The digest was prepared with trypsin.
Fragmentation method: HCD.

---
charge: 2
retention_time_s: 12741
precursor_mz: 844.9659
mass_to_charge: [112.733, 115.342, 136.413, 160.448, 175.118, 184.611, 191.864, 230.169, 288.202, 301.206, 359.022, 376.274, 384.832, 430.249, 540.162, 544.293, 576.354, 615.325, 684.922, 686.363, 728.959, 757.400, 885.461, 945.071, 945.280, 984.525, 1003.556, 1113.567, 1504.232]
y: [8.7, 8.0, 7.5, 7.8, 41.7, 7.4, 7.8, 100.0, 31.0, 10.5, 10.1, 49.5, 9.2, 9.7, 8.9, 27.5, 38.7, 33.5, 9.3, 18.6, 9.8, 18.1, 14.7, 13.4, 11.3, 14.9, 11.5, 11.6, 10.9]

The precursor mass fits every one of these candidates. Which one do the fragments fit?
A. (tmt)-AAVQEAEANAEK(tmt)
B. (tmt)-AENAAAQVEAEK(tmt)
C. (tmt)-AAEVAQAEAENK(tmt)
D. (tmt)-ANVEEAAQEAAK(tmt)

It is B, (tmt)-AENAAAQVEAEK(tmt).

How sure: 99%
Fragment annotation: 230.169 whole tag | 376.274 y1 | 576.354 y3 | 615.325 b4 | 544.293 b3 | 686.363 b5 | 757.400 b6 | 984.525 b8 | 885.461 b7 | 1113.567 b9 | 1003.556 y7 | 301.206 b1 | 430.249 b2